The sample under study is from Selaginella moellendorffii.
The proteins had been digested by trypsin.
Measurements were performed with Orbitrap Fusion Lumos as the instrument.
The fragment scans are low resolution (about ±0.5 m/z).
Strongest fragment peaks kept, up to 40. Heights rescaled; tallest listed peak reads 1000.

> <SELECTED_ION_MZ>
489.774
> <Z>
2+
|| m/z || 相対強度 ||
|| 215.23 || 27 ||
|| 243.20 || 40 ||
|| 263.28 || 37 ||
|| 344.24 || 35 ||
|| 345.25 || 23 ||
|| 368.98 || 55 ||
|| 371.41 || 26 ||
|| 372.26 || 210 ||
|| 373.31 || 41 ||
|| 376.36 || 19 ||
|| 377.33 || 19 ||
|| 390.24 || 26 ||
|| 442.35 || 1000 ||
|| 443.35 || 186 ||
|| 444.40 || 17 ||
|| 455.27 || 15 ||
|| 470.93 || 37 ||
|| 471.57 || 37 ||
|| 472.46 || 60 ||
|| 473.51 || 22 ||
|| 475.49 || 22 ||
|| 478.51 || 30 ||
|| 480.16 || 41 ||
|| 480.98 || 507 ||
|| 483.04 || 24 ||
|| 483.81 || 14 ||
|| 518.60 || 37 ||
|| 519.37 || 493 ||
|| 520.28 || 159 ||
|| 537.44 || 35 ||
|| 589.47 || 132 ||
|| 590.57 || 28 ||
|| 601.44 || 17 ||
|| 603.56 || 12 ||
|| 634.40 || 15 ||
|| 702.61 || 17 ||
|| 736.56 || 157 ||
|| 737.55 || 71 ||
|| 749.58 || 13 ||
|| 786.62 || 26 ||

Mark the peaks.
y4 = 442.35; y5 +F = 589.47; y6 +F = 736.56; y6++ = 368.98; b2 +EL = 243.20; b3 +F = 390.24; b4 +F = 537.44; b5 +P = 634.40; b3-H2O = 372.26; b4-H2O = 519.37; b7-H2O = 786.62; a2 = 215.23; precursor-H2O++ = 480.98; y4 isotope = 443.35; b4-H2O isotope = 520.28; y5 isotope = 590.57; y6 isotope = 737.55

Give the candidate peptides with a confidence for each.
ELFFPGLR
Reliability: 98%

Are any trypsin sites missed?
No missed cleavages.